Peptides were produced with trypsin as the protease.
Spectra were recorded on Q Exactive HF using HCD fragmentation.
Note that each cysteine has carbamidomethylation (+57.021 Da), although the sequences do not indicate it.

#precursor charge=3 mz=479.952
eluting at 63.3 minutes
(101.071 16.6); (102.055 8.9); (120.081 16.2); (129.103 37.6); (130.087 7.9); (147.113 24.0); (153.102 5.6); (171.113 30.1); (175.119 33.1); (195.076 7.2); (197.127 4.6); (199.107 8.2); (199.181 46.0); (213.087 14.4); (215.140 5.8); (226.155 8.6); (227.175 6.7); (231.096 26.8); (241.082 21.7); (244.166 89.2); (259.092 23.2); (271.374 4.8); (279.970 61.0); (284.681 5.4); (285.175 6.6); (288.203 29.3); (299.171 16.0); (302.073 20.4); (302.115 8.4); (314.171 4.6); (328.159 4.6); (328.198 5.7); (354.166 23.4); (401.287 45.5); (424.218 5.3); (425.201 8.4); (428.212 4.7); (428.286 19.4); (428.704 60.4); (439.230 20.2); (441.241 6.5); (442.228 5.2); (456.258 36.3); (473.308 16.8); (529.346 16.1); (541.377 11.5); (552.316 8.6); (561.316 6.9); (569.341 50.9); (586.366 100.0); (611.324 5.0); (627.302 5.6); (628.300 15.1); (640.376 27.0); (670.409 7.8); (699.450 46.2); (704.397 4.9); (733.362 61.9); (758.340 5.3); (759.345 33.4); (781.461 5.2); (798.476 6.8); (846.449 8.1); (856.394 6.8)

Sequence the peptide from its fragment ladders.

Neutral precursor mass: 1436.834 Da, from m/z 479.952 at charge 3+.

y series, read from the C-terminus, beginning at water plus a proton (19.018):
y1 147.113: +128.095 = K
y2 244.166: +97.053 = P
y4 428.286: +184.120 = a gap that could be A + L/I
y5 541.377: +113.091 = L/I
y6 670.409: +129.032 = E
y7 798.476: +128.067 = Q
Last y ion to whole peptide (MH+): 639.37 = a gap of unknown composition

The b series goes from the N-terminus, and its starting value is a proton (1.007):
b 328.198: +327.191 = a gap of unknown composition
b 456.258: +128.060 = Q
b 569.341: +113.083 = L/I
b 640.376: +71.035 = A

Partial sequence: {327.191}QLAQEL{184.120}PK. Any L could be I.

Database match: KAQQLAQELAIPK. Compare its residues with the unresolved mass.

Gap 327.191 -> KAQ (327.191)
Gap 184.120 -> AI (184.121)
Its calculated mass is 1436.835 Da, and the precursor gives 1436.834.

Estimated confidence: 99%
What each peak is: imm(Q) = 101.071, imm(E) = 102.055, y1-H2O = 129.103, y1-NH3 = 130.087, y1 = 147.113, y2-H2O = 226.155, y2 = 244.166, b5(2+) = 285.175, int(ELA) = 314.171, b3 = 328.198, y4 = 428.286, b4-NH3 = 439.230, int(LAQE) = 442.228, b4 = 456.258, y5 = 541.377, b5-NH3 = 552.316, b5 = 569.341, b6 = 640.376, y6 = 670.409, y7 = 798.476